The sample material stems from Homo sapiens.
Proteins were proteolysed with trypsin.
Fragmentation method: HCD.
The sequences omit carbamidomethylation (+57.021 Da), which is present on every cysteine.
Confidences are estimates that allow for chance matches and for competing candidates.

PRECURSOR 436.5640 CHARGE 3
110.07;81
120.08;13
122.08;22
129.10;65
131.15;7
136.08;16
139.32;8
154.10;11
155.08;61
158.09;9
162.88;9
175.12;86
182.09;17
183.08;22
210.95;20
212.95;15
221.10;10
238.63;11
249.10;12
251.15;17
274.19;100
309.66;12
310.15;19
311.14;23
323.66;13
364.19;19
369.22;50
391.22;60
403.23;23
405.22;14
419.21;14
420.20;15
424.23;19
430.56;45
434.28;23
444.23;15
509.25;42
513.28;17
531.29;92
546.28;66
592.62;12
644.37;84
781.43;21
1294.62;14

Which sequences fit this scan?
1) QAQAQHLQEVR 99%

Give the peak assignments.
y1+ +R = 175.12; y2+ +V = 274.19; y3+ +E = 403.23; y4+ +Q = 531.29; y5+ +L = 644.37; y6+ +H = 781.43; y6++ = 391.22; y1-NH3+ = 158.09; y4-H2O+ = 513.28; y9-NH3++ = 546.28; b2-H2O+ = 182.09; b2-NH3+ = 183.08; b3-H2O+ = 310.15; b3-NH3+ = 311.14; b5-H2O+ = 509.25; b6-H2O++ = 323.66; b8-H2O++ = 444.23; precursor-H2O+++ = 430.56; internal-HL = 251.15; immonium H = 110.07

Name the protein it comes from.
Ninein-like protein (NINL, Q9Y2I6), residues 1242 to 1252.

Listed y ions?
y1, y2, y3, y4, y5 and y6.